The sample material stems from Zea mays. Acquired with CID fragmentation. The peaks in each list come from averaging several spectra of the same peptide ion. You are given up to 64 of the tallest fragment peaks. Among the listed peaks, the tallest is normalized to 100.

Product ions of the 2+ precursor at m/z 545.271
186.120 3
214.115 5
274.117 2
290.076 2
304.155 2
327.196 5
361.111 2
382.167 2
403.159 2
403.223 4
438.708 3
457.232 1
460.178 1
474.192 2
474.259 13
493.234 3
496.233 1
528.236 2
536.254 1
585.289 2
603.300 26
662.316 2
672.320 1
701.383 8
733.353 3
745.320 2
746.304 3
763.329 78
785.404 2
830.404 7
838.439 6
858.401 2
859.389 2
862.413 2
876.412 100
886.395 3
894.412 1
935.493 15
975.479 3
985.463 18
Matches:
1. NVLC(+57.02)EAVER, secure
Modified residues: carbamidomethylation on C4; Chemical formula: C44H76N14O16S; Bonds covered: 7 of 8; Order not shown by the fragments: E8-R9
Assigned peaks: 186.120: a2 | 214.115: b2 | 274.117: int. LC(+57.02) | 290.076: int. C(+57.02)E | 304.155: y2 | 327.196: b3 | 361.111: int. C(+57.02)EA | 382.167: y6(2+) | 403.159: int. LC(+57.02)E | 403.223: y3 | 438.708: y7(2+) | 457.232: y4-17 | 460.178: int. C(+57.02)EAV | 474.192: int. LC(+57.02)EA | 474.259: y4 | 536.254: prec-18(2+) | 585.289: y5-18 | 603.300: y5 | 745.320: y6-18 | 746.304: y6-17 | 763.329: y6 | 858.401: y7-18 | 859.389: y7-17 | 876.412: y7 | 975.479: y8